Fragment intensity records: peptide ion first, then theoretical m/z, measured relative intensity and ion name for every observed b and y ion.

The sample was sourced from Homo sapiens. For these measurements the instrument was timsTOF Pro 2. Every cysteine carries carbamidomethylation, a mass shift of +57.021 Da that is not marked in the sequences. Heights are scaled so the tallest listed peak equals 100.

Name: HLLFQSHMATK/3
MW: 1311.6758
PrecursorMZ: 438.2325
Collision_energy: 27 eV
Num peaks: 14
251.150 42 b2
364.234 50 b3
432.230 36 b7 2+
450.238 17 y4
475.232 71 y8 2+
497.750 100 b8 2+
511.303 57 b4
583.792 59 b10 2+
587.297 33 y5
674.329 56 y6
726.393 44 b6
802.388 44 y7
863.452 29 b7
949.456 27 y8

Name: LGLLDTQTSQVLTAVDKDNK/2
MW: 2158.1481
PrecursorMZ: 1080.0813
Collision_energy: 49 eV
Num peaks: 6
619.305 68 y5
718.373 57 y6
789.410 100 y7
1003.542 100 y9
1230.669 41 y11
1418.749 43 y13

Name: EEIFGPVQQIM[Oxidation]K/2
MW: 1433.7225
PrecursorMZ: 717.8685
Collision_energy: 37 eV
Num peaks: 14
259.092 95 b2
372.177 75 b3
519.245 68 b4
535.291 20 y4
576.266 43 b5
663.349 44 y5
762.418 33 y6
772.388 38 b7
859.471 100 y7
916.492 81 y8
1028.505 79 b9
1063.560 47 y9
1288.624 30 b11
1305.687 41 y11